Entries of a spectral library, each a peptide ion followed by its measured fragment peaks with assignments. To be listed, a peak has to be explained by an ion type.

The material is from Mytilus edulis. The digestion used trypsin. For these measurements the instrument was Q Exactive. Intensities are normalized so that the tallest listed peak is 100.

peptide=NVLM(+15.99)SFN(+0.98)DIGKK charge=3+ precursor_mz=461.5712
120.081 100 imm. F
129.102 86 y1-H2O
130.086 16 y1-NH3
147.113 27 y1
186.123 82 a2
214.118 14 b2
275.207 7 y2
332.228 16 y3
414.233 7 DIGK internal
445.314 21 y4
560.339 16 y5
675.367 30 y6
822.434 9 y7
909.466 24 y8
Confidence: 99%

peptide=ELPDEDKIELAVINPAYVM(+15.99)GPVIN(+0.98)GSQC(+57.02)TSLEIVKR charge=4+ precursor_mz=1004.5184
283.140 18 NPA internal
332.159 34 PAY internal
401.186 17 VM(+15.99)GP internal
402.282 33 y3
457.153 36 PDED internal
470.732 16 b8^2
585.253 17 PDEDK internal
627.312 42 b11^2
644.407 37 y5
669.351 14 y18^3
676.842 14 b12^2
827.376 18 b7
844.526 18 y7
901.475 17 y16^2
901.977 35 y16^2 isotope
922.447 14 b8-H2O
929.985 54 y17^2
940.455 73 b8
945.566 37 y8
994.500 16 y18-H2O^2
1053.035 35 y19^2
1053.535 71 y19^2 isotope
1069.500 15 b9
1105.594 48 y9
1134.575 43 y20^2
1182.584 18 b10
1186.609 18 y22-CH4SO^2
1187.113 41 y22-CH4SO^2 isotope
1218.608 97 y22^2
1235.615 33 b11-H2O
1253.616 61 b11
1334.664 19 b12-H2O
1352.695 48 b12
1353.690 51 b12 isotope
1377.720 98 y12
1378.718 100 y12 isotope
1465.753 15 b13
1492.734 87 y13
1605.823 42 y14
1801.954 36 y16
1858.945 58 y17
Confidence: 98%

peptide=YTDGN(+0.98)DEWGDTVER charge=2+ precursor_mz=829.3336
136.075 100 imm. Y
175.118 31 y1
217.081 12 TD internal
237.123 38 a2
247.107 6 b2-H2O
265.117 10 b2
504.278 58 y4
676.323 74 y6
862.401 61 y7
991.437 50 y8
1106.473 33 y9
1221.503 24 y10
1278.516 34 y11
1393.554 40 y12
Confidence: 99%

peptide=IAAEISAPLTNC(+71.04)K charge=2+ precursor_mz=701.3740
102.055 20 imm. E
115.086 8 AA-CO internal
129.102 51 y1-H2O
130.086 31 y1-NH3
143.081 15 AA internal
147.112 49 y1
157.133 27 a2
185.128 54 b2
201.086 24 AE internal
201.123 12 IS internal
211.143 8 PL internal
215.137 8 LT internal
256.165 29 b3
272.123 22 AAE internal
314.170 10 AEI internal
321.158 19 y2
357.213 17 a4
385.208 27 b4
426.233 8 PLTN internal
435.199 16 y3
519.223 8 y4-NH3
536.250 30 y4
600.277 9 PLTNC(+71.04) internal
728.368 9 y6-H2O
729.357 11 y6-NH3
746.384 100 y6
817.422 25 y7
904.453 52 y8
1017.539 28 y9
1146.583 8 y10
1217.611 11 y11
Confidence: 90%